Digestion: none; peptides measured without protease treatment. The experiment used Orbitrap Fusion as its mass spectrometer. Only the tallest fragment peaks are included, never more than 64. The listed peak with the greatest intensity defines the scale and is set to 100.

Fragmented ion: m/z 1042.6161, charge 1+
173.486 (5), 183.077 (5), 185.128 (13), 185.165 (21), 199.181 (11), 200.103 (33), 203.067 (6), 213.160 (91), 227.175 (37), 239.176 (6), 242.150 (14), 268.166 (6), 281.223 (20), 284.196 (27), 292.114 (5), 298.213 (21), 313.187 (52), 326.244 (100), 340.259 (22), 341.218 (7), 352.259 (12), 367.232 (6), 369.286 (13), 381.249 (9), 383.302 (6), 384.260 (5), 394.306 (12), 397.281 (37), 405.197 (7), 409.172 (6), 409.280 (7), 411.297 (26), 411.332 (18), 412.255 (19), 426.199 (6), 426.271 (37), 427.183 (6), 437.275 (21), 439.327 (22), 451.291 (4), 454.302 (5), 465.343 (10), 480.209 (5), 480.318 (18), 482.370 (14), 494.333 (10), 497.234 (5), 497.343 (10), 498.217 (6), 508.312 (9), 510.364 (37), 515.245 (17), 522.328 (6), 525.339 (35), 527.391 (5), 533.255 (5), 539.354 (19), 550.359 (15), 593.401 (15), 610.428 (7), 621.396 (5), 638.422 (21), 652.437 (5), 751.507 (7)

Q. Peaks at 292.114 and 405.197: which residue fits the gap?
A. Here the gap is 113.083, a match for leucine or isoleucine (L/I) with its residue mass of 113.084.

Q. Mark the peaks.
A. 292.114 y(3), 405.197 y(4), 533.255 y(5), 213.160 b(2), 326.244 b(3), 439.327 b(4), 510.364 b(5), 638.422 b(6), 751.507 b(7), 515.245 y(5)-H2O, 621.396 b(6)-NH3, 185.165 a(2), 411.332 a(4), 482.370 a(5), 610.428 a(6), 298.213 int(LLA), 313.187 int(LAQ), 340.259 int(LLL), 411.297 int(LLLA), 426.271 int(LLAQ)

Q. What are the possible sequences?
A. VLLLAQLSDA - confident, 99%